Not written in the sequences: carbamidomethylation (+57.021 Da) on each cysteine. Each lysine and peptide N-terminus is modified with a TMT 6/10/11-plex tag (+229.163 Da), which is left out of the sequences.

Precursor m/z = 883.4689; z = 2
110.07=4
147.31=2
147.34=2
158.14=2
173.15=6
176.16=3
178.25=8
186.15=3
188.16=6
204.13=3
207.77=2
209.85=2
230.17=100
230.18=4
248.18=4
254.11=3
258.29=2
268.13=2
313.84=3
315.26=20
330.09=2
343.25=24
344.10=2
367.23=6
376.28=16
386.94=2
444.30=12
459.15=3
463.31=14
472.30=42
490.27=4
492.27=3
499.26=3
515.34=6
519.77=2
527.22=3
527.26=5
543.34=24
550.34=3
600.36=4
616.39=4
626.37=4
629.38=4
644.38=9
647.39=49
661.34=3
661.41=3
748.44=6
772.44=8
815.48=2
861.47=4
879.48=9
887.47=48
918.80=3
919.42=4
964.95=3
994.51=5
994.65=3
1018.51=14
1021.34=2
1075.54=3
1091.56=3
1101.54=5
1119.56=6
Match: LEATQDMTPSSK
Assignment confidence: strong
Next best: none close
Theoretical neutral mass: 1764.9333 Da | Precursor mass error: -5.7 ppm | Intensity explained: 78% | Bonds covered: 11 of 11 | Source protein: Microtubule-associated protein 2 (MAP2, P11137) | Position in protein: 1072-1083 | Taxon: Homo sapiens
Ions assigned: 376.28 is y1 | 463.31 is y2 | 550.34 is y3 | 647.39 is y4 | 748.44 is y5 | 879.48 is y6 | 994.51 is y7 | 343.25 is b1 | 472.30 is b2 | 543.34 is b3 | 644.38 is b4 | 772.44 is b5 | 887.47 is b6 | 1018.51 is b7 | 1119.56 is b8 | 629.38 is y4-H2O | 861.47 is y6-H2O | 626.37 is b4-H2O | 1101.54 is b8-H2O | 315.26 is a1 | 444.30 is a2 | 515.34 is a3 | 616.39 is a4 | 1091.56 is a8 | 230.17 is tag ion

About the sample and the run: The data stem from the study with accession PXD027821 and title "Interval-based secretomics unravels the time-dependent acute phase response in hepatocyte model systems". The biological material was derived from Homo sapiens. Secretomes dried, processed by SP3, digested with trypsin/LysC, TMT-labelled, pooled, high-pH reversed-phase fractionated into 8 fractions; nanoLC C18 50 cm, DDA on Q Exactive Plus or Orbitrap Fusion Lumos. Conditions of this sample: material: secretome (cell culture supernatant). The enzyme used for digestion was trypsin.